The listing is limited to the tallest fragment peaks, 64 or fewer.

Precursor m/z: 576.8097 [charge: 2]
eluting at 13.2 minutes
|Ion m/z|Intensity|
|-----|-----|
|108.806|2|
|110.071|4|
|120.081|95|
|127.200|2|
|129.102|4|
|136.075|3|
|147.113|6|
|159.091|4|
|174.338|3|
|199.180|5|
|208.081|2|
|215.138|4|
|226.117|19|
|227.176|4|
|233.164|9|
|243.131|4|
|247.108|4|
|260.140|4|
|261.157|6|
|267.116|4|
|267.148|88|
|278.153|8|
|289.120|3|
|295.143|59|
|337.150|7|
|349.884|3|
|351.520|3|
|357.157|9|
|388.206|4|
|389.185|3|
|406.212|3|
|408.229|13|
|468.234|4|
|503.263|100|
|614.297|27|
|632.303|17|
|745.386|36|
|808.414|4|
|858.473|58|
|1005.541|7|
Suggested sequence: FFLLEPQMK (prob. 0.99)
Modifications: none | Elemental formula: C56H85N11O13S | Theoretical neutral mass: 1151.6049 Da | Bonds covered: 8 of 8 | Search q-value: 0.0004 | Neutral mass: 1151.605 Da
Assignments:
y1	147.113
y2	278.153
y3	406.212
y4	503.263
y5	632.303
y6	745.386
y7	858.473
y8	1005.541
b2	295.143
b3	408.229
y1-H2O	129.102
y2-H2O	260.140
y3-NH3	389.185
y5-H2O	614.297
a2	267.148
internal-LL-CO	199.180
internal-LE-CO	215.138
internal-PQ	226.117
internal-LL	227.176
internal-FL-CO	233.164
internal-LE	243.131
internal-FL	261.157
internal-PQM	357.157
imm(F)	120.081

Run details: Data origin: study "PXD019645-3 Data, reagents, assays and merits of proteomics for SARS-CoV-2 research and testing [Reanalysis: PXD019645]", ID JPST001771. The sample: material: cells. Digest: trypsin. The experiment used Orbitrap Fusion Lumos as its mass spectrometer.